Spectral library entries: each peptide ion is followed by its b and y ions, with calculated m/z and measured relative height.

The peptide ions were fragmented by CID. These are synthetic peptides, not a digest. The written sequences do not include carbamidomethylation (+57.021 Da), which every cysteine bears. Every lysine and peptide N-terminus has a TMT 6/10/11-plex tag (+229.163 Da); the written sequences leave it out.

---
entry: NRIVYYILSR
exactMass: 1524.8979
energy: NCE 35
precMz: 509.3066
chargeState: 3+
ms2:
  175.1190: 0.300  # y1
  188.1212: 0.014  # y3++
  244.6632: 0.100  # y4++
  250.6608: 0.271  # b2++
  262.1510: 0.029  # y2
  307.2028: 0.043  # b3++
  344.2131: 0.029  # b1
  356.7370: 0.100  # b4++
  375.2350: 0.214  # y3
  407.7265: 0.029  # y6++
  438.2687: 0.243  # b5++
  457.2607: 0.029  # y7++
  488.3191: 0.443  # y4
  519.8004: 0.471  # b6++
  576.3423: 0.757  # b7++
  591.8533: 0.029  # y9++
  613.3983: 0.029  # b3
  632.8844: 0.357  # b8++
  651.3824: 0.357  # y5
  676.4004: 1.000  # b9++
  712.4667: 0.029  # b4
  814.4457: 0.286  # y6
  875.5300: 0.029  # b5
  913.5142: 0.100  # y7
  1026.5983: 0.071  # y8
  1038.5934: 0.071  # b6
  1151.6775: 0.043  # b7

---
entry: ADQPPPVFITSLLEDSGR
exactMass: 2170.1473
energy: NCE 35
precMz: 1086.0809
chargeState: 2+
ms2:
  319.1725: 0.080  # y3
  416.2343: 0.890  # b2
  434.1994: 0.040  # y4
  489.2485: 0.020  # y9++
  544.2928: 0.680  # b3
  545.7906: 0.020  # y10++
  563.2420: 0.030  # y5
  641.3456: 0.210  # b4
  676.3260: 0.070  # y6
  738.3984: 0.030  # b5
  765.9117: 0.130  # y14++
  789.4101: 0.040  # y7
  814.4381: 0.110  # y15++
  835.4511: 0.020  # b6
  876.4421: 0.060  # y8
  878.4674: 0.020  # y16++
  934.5195: 0.130  # b7
  935.9809: 0.050  # y17++
  977.4898: 0.110  # y9
  1090.5739: 0.020  # y10
  1194.6720: 0.100  # b9
  1237.6423: 0.140  # y11
  1295.7197: 0.020  # b10
  1336.7107: 0.020  # y12
  1382.7517: 0.020  # b11
  1433.7634: 0.140  # y13
  1495.8358: 0.030  # b12
  1530.8163: 0.400  # y14
  1608.9199: 0.040  # b13
  1627.8690: 1.000  # y15
  1737.9624: 0.080  # b14
  1755.9276: 0.270  # y16
  1852.9894: 0.110  # b15
  1870.9545: 0.050  # y17

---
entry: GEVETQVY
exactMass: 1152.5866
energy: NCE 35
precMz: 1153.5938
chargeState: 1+
ms2:
  416.2343: 0.100  # b2
  515.3027: 0.090  # b3
  644.3453: 0.260  # b4
  745.3929: 0.170  # b5
  873.4515: 0.780  # b6
  972.5200: 1.000  # b7

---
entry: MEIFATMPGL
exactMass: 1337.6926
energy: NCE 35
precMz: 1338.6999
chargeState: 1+
ms2:
  490.2533: 0.107  # b2
  603.3373: 0.119  # b3
  736.3698: 0.024  # y7
  750.4058: 0.179  # b4
  821.4429: 0.345  # b5
  922.4905: 0.631  # b6
  978.4965: 0.024  # y9
  1053.5310: 1.000  # b7
  1150.5839: 0.083  # b8
  1207.6052: 0.798  # b9

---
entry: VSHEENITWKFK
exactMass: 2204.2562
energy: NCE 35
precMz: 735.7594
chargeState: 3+
ms2:
  277.1684: 0.010  # b3++
  329.2386: 0.250  # b1
  341.6897: 0.060  # b4++
  376.2757: 0.170  # y1
  406.2110: 0.060  # b5++
  416.2707: 0.090  # b2
  440.8047: 0.130  # y3++
  463.2325: 0.270  # b6++
  519.7745: 0.150  # b7++
  523.3442: 0.460  # y2
  533.8443: 0.370  # y4++
  553.3296: 0.100  # b3
  570.2983: 0.020  # b8++
  584.3682: 0.400  # y5++
  640.9102: 0.170  # y6++
  663.3380: 0.030  # b9++
  682.3721: 0.370  # b4
  697.9316: 0.360  # y7++
  762.4529: 0.310  # y8++
  811.4147: 0.140  # b5
  826.9742: 0.260  # y9++
  841.9670: 0.540  # b10++
  880.6021: 0.200  # y3
  895.5037: 0.290  # y10++
  915.5012: 0.280  # b11++
  925.4577: 0.110  # b6
  939.0197: 1.000  # y11++
  1038.5417: 0.130  # b7
  1066.6814: 0.110  # y4
  1139.5895: 0.050  # b8
  1167.7290: 0.170  # y5
  1280.8131: 0.010  # y6
  1325.6687: 0.020  # b9
  1394.8561: 0.010  # y7
  1523.8987: 0.030  # y8